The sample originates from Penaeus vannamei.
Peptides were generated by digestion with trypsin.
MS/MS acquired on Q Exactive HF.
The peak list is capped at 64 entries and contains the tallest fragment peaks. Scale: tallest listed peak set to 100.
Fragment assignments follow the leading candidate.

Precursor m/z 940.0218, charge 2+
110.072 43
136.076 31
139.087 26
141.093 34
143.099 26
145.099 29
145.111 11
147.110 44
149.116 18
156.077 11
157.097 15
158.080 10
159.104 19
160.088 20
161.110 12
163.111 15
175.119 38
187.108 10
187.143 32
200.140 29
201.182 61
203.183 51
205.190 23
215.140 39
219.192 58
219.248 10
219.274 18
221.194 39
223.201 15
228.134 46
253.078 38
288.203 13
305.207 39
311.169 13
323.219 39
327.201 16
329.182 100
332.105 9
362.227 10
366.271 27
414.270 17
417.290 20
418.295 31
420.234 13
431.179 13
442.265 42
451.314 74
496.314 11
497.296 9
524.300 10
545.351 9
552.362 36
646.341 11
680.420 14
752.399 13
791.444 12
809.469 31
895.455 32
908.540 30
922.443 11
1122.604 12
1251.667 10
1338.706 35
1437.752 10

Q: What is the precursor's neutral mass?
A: 1878.029 Da, calculated as (m/z − 1.00728) × 2.

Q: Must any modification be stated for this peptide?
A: Yes, the peptide bears an iTRAQ 8-plex tag on K14.

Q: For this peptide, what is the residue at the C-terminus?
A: It is lysine (K).

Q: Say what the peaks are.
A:
* 451.314 = y1 +K[iTRAQ8plex]
* 552.362 = y2 +T
* 680.420 = y3 +Q
* 809.469 = y4 +E
* 908.540 = y5 +V
* 1251.667 = y8 +EDV
* 1338.706 = y9 +S
* 1437.752 = y10 +V
* 215.140 = b2 +TL
* 329.182 = b3 +N
* 442.265 = b4 +L
* 791.444 = y4-18
* 311.169 = b3-18
* 524.300 = b5-17
* 187.143 = a2
* 414.270 = a4
* 327.201 = int(NLV)
* 332.105 = int(SED)
* 431.179 = int(VSED)

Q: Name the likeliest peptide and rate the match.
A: TLNLVSEDVVEQTK[iTRAQ8plex] [99%]